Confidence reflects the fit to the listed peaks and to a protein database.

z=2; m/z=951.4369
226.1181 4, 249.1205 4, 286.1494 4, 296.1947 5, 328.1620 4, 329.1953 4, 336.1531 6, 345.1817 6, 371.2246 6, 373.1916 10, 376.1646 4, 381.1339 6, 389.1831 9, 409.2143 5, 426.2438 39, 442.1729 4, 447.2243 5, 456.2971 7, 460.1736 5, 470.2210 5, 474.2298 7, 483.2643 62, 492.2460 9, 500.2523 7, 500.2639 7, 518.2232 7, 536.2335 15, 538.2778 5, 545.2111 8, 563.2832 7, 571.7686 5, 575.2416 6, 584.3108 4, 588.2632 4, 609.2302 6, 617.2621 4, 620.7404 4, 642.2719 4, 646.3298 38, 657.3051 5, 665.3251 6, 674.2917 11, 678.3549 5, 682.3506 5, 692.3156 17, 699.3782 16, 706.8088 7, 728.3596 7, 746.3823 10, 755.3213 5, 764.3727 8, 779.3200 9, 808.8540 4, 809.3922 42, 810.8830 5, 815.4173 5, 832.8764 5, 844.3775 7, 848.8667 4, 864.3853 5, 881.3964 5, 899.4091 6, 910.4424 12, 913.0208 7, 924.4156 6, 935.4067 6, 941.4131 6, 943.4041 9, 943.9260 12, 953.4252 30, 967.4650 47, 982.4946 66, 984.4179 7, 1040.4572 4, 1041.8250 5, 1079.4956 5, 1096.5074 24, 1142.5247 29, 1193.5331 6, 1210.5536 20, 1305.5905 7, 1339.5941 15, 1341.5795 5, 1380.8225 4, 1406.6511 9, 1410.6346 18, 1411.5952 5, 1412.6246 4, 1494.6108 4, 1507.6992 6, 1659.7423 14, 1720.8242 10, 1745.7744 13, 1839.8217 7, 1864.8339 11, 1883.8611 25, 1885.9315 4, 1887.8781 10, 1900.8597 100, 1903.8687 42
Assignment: GVSFTAENEGTYYGPPGR
Reliability: 99%
Could also be: none
Theoretical neutral mass: 1900.8592 Da; Precursor error: +0.0 ppm; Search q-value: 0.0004; Organism: Mus musculus
Annotation: 226.1181 b3-H2O; 329.1953 y3; 336.1531 int SFT; 373.1916 b4-H2O; 409.2143 y4-NH3; 426.2438 y4; 474.2298 b5-H2O; 483.2643 y5; 492.2460 b5; 563.2832 b6; 646.3298 y6; 692.3156 b7; 809.3922 y7; 864.3853 y16-H2O^2+; 910.4424 y8; 935.4067 b9; 967.4650 y9; 1079.4956 y10-NH3; 1096.5074 y10; 1193.5331 y11-NH3; 1210.5536 y11; 1339.5941 y12; 1410.6346 y13; 1745.7744 y16

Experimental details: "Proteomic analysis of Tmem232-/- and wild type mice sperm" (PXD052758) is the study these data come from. Species: Mus musculus. Proteins were subjected to digestion with trypsin. Instrument: timsTOF Pro. Where isotope peaks gave a fragment's charge, it was converted to its singly charged m/z.